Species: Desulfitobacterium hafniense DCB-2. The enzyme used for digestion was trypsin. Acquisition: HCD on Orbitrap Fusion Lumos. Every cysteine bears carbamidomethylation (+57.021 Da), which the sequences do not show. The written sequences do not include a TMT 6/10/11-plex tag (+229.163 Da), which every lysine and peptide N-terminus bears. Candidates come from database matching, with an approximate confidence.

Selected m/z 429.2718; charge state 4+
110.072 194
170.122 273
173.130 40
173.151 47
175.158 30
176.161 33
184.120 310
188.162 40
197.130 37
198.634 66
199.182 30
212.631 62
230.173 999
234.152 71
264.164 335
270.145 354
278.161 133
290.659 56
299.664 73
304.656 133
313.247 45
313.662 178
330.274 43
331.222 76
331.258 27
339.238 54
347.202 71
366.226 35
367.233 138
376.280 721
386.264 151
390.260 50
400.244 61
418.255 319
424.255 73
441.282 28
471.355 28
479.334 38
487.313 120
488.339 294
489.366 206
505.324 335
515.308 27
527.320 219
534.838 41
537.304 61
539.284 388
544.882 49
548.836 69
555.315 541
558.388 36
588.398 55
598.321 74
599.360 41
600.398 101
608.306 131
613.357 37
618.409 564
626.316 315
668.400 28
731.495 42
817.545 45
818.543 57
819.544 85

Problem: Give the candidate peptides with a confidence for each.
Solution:
#1 HGDSLKEIK - high

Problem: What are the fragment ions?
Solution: 110.07 [immonium H] | 184.12 [b1^2+] | 212.63 [b2^2+] | 230.17 [cleaved tag] | 270.15 [b3^2+] | 304.66 [b4-H2O^2+] | 313.66 [b4^2+] | 339.24 [a1] | 366.23 [b6^3+] | 367.23 [b1] | 376.28 [y1] | 424.26 [b2] | 471.36 [y2-H2O] | 479.33 [y4-H2O^2+] | 487.31 [internal KE] | 488.34 [y4^2+] | 489.37 [y2] | 539.28 [b3] | 544.88 [y5^2+] | 548.84 [b6^2+] | 558.39 [internal SLK] | 588.40 [y6^2+] | 598.32 [a4] | 600.40 [y3-H2O] | 608.31 [b4-H2O] | 613.36 [b7^2+] | 618.41 [y3] | 626.32 [b4]

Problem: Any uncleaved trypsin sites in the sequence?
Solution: 1 in total, after K6.